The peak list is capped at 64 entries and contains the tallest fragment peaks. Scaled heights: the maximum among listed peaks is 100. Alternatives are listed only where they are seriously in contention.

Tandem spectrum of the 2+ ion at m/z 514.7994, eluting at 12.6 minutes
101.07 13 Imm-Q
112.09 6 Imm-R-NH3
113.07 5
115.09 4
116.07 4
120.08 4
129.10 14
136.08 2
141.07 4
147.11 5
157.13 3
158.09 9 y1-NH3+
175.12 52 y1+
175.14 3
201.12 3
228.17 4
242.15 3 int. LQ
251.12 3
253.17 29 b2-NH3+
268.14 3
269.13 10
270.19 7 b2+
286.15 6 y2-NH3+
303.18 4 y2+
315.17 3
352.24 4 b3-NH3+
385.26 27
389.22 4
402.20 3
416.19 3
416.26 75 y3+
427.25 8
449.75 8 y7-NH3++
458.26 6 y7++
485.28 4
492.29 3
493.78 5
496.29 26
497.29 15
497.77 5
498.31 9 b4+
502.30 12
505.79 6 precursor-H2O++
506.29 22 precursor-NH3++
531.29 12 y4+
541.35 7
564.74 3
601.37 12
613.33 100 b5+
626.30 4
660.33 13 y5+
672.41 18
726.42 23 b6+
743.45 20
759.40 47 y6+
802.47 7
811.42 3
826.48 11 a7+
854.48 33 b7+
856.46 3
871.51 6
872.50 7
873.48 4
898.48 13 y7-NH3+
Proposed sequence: LRVEDLQR (confident)
Mods: none
Theoretical neutral mass: 1027.5774 Da
Matched intensity: 64%
Bonds covered: 7 of 7
Organism: Acididesulfobacillus acetoxydans
Looks chimeric with: GTQAAVLVDR (2+), giving 389.22 -> y3+; 502.30 -> y4+; 601.37 -> y5+; 672.41 -> y6+; 743.45 -> y7+; 871.51 -> y8+

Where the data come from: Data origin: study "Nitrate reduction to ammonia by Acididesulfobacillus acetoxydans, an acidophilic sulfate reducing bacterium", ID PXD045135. Source organism: Acididesulfobacillus acetoxydans. Sample conditions: strain: DSM 29876; material: cells; medium: anoxic basal medium with glycerol and yeast extract; time: mid-exponential phase; treatment: sulfate as electron acceptor (20 mM sulfate). The protein sample was treated with trypsin for digestion. Tandem mass spectra were obtained on Orbitrap Exploris 480 by means of HCD fragmentation.